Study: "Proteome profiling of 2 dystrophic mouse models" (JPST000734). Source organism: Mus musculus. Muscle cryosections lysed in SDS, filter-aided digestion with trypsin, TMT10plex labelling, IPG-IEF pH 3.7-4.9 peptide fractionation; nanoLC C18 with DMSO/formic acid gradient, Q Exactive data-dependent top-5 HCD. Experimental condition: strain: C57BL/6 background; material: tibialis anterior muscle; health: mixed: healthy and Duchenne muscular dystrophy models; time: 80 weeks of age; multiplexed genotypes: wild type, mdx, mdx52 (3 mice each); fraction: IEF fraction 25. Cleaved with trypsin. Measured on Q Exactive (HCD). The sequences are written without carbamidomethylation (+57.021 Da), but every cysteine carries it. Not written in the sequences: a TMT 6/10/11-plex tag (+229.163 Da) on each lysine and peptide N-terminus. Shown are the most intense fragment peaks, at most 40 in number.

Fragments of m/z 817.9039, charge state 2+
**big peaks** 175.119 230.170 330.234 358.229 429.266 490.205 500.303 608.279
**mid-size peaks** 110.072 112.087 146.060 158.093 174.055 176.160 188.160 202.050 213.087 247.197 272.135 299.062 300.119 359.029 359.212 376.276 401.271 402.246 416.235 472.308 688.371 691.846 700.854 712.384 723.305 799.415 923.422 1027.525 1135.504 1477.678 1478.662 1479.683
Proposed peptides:
1) QAAPDSLDTW[Dioxidation]NR	highly likely, 90%
Formula: C66[13C]4H108N19[15N]O25
Precursor error: +2.0 ppm
Share of listed intensity explained: 75%
Bonds covered: 8 of 11
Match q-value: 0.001
Protein: Protein prune homolog 2 (Prune2, Q52KR3)
Location: 1102-1113
Organism: Mus musculus
Fragment matches: 230.17: tag ion | 358.23: b1 | 429.27: b2 | 608.28: y4 | 500.30: b3 | 490.21: y3-NH3 | 330.23: a1 | 175.12: y1 | 923.42: y7 | 712.38: b5 | 401.27: a2 | 472.31: a3 | 158.09: y1-NH3 | 272.14: y2-NH3 | 1135.50: y9 | 1027.53: b8 | 112.09: imm R-NH3 | 799.42: b6 | 723.31: y5 | 213.09: internal-PD | 300.12: internal-PDS